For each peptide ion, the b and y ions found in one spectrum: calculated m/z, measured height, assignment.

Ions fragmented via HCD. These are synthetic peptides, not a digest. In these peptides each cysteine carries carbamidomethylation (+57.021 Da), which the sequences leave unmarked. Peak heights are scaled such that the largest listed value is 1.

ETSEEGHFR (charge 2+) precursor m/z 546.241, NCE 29
175.1190=0.36 "y1"
231.0975=0.20 "b2"
322.1874=0.39 "y2"
323.1588=0.06 "y5^2"
387.6801=0.05 "y6^2"
431.1961=0.60 "y7^2"
459.2463=0.20 "y3"
481.7200=0.39 "y8^2"
516.2678=0.93 "y4"
645.3104=0.78 "y5"
774.3529=0.31 "y6"
861.3849=1.00 "y7"
962.4326=0.11 "y8"

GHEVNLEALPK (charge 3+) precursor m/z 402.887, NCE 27
147.1128=0.07 "y1"
195.0876=0.12 "b2"
214.6470=0.01 "y4^2"
244.1656=1.00 "y2"
269.1244=0.03 "b5^2"
324.1302=0.20 "b3"
325.6665=0.02 "b6^2"
335.7103=0.02 "y6^2"
357.2496=0.10 "y3"
390.1878=0.01 "b7^2"
423.1987=0.18 "b4"
428.2867=0.44 "y4"
537.2416=0.45 "b5"
557.3293=0.26 "y5"
650.3256=0.23 "b6"
670.4134=0.04 "y6"
779.3682=0.02 "b7"
784.4564=0.01 "y7"
850.4053=0.01 "b8"

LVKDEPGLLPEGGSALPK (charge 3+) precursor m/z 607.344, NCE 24
147.1128=0.01 "y1"
213.1598=0.02 "b2"
244.1656=0.05 "y2"
341.2547=0.01 "b3"
341.6921=0.01 "b6^2"
357.2496=0.01 "y3"
370.2029=0.01 "b7^2"
379.7058=0.01 "y8^2"
426.7449=0.13 "b8^2"
428.2322=1.00 "y9^2"
456.2816=0.01 "b4"
483.2870=0.08 "b9^2"
484.7742=0.09 "y10^2"
515.3188=0.01 "y5"
531.8134=0.01 "b10^2"
572.3402=0.02 "y6"
585.3243=0.02 "b5"
596.3346=0.01 "b11^2"
618.3533=0.01 "y13^2"
624.8453=0.01 "b12^2"
629.3617=0.07 "y7"
682.3770=0.01 "b6"
739.3985=0.05 "b7"
740.3881=0.02 "y15^2"
758.4043=0.04 "y8"
788.9327=0.01 "b16^2"
804.4356=0.02 "y16^2"
837.4590=0.01 "b17^2"
852.4825=0.24 "b8"
853.9698=0.01 "y17^2"
855.4570=0.43 "y9"
965.5666=0.16 "b9"
968.5411=0.01 "y10"

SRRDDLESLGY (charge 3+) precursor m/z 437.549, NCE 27
182.0812=0.31 "y1"
239.1026=0.21 "y2"
258.1379=0.01 "b4^2"
315.6513=0.06 "b5^2"
352.1867=0.01 "y3"
372.1934=0.01 "b6^2"
400.2415=0.01 "b3"
436.7147=0.06 "b7^2"
480.2307=0.35 "b8^2"
515.2685=0.01 "b4"
536.7727=0.34 "b9^2"
565.2834=1.00 "b10^2"
612.3044=0.01 "y10^2"
630.2954=0.01 "b5"
959.4541=0.01 "b8"

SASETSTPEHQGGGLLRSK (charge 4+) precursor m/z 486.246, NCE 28
147.1128=0.07 "y1"
159.0764=0.39 "b2"
246.1084=0.08 "b3"
426.9019=0.24 "y12^3"
460.5845=0.08 "y13^3"
489.5952=0.04 "y14^3"
503.3300=0.06 "y4"
523.2778=0.13 "y15^3"
526.8016=0.16 "y10^2"
566.2919=0.03 "y16^3"
570.2798=0.07 "b17^3"
591.3229=0.06 "y11^2"
595.3026=0.09 "y17^3"
639.8493=1.00 "y12^2"
690.3731=0.26 "y13^2"
733.8892=0.29 "y14^2"
784.4130=0.57 "y15^2"
787.4785=0.07 "y8"
915.5370=0.04 "y9"

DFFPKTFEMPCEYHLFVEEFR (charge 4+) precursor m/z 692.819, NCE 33
175.1190=0.07 "y1"
263.1026=0.34 "b2"
322.1874=0.21 "y2"
410.1711=0.05 "b3"
451.2299=0.08 "y3"
538.7798=0.06 "y8^2"
542.5854=0.28 "y12^3"
580.2725=0.13 "y4"
620.3115=0.05 "y9^2"
679.3409=0.19 "y5"
684.8328=0.04 "y10^2"
736.3665=0.05 "b6"
754.6835=0.05 "y17^3"
764.8481=0.22 "y11^2"
787.0344=0.14 "y18^3"
813.3745=1.00 "y12^2"
826.4094=0.40 "y6"
836.0572=0.14 "y19^3"
865.3851=0.02 "b20^3"
878.8947=0.10 "y13^2"
883.4349=0.03 "b7"
939.4935=0.25 "y7"
943.4160=0.04 "y14^2"
1012.4775=0.20 "b8"
1016.9503=0.06 "y15^2"
1067.4741=0.08 "y16^2"
1076.5524=0.15 "y8"
1239.6157=0.07 "y9"
1368.6583=0.04 "y10"
1625.7417=0.03 "y12"

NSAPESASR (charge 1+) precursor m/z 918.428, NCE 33
175.1190=0.70 "y1"
202.0822=0.25 "b2"
262.1510=0.09 "y2"
273.1194=0.17 "b3"
333.1881=0.10 "y3"
370.1721=0.05 "b4"
420.2201=1.00 "y4"
499.2147=0.08 "b5"
646.3155=0.39 "y6"
657.2839=0.09 "b7"
717.3526=0.21 "y7"
744.3159=0.04 "b8"
804.3846=0.10 "y8"

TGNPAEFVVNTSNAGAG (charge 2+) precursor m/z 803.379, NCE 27
147.0764=0.22 "y2"
159.0764=0.15 "b2"
204.0979=0.12 "y3"
273.1194=0.32 "b3"
275.1350=0.17 "y4"
441.2092=0.20 "b5"
476.2100=0.15 "y6"
570.2518=0.59 "b6"
577.2576=0.14 "y7"
691.3005=0.37 "y8"
717.3203=0.61 "b7"
790.3690=0.24 "y9"
816.3887=1.00 "b8"
915.4570=0.37 "b9"
1029.5000=0.13 "b10"
1130.5476=0.18 "b11"

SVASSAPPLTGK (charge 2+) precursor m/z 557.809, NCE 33
147.1128=0.01 "y1"
187.1077=0.50 "b2"
204.1343=0.03 "y2"
258.1448=0.13 "b3"
305.1819=0.08 "y3"
306.6894=0.08 "y6^2"
342.2080=0.01 "y7^2"
345.1768=0.02 "b4"
418.2660=0.01 "y4"
429.2400=0.01 "y9^2"
432.2089=0.01 "b5"
503.2460=0.01 "b6"
515.3188=0.12 "y5"
612.3715=1.00 "y6"
683.4086=0.16 "y7"
770.4407=0.14 "y8"
857.4727=0.18 "y9"
911.4833=0.01 "b10"
928.5098=0.27 "y10"

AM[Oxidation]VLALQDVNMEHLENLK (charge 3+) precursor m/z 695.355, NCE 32
147.1128=0.12 "y1"
219.0798=1.00 "b2"
260.1969=0.07 "y2"
318.1482=0.56 "b3"
374.2398=0.10 "y3"
377.2163=0.02 "y6^2"
431.2323=0.09 "b4"
502.2694=0.07 "b5"
503.2824=0.12 "y4"
507.2579=0.02 "y8^2"
564.2793=0.04 "y9^2"
613.8135=0.08 "y10^2"
615.3535=0.02 "b6"
616.3665=0.12 "y5"
671.3270=0.08 "y11^2"
735.3563=0.14 "y12^2"
753.4254=0.17 "y6"
791.8983=0.25 "y13^2"
827.4169=0.26 "y14^2"
858.4390=0.02 "b8"
882.4680=0.15 "y7"
883.9589=0.18 "y15^2"
933.4931=0.13 "y16^2"
1013.5084=0.08 "y8"
1127.5514=0.23 "y9"
1226.6198=0.10 "y10"
1341.6467=0.22 "y11"
1469.7053=0.08 "y12"
1582.7894=0.01 "y13"
1653.8265=0.02 "y14"

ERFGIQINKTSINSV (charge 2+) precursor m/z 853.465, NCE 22
286.1510=0.03 "b2"
319.1612=0.04 "y3"
432.2453=0.02 "y4"
519.2773=0.03 "y5"
594.3302=0.03 "b10^2"
603.3250=0.06 "b5"
620.3250=0.07 "y6"
637.8462=0.03 "b11^2"
694.3882=0.15 "b12^2"
731.3835=0.04 "b6"
748.4199=0.03 "y7"
751.4097=0.17 "b13^2"
788.9439=0.12 "y14^2"
794.9257=0.16 "b14^2"
844.4676=1.00 "b7"
862.4629=0.03 "y8"
958.5105=0.06 "b8"
975.5469=0.03 "y9"
1086.6055=0.08 "b9"
1187.6531=0.04 "b10"
1274.6852=0.03 "b11"
1387.7692=0.04 "b12"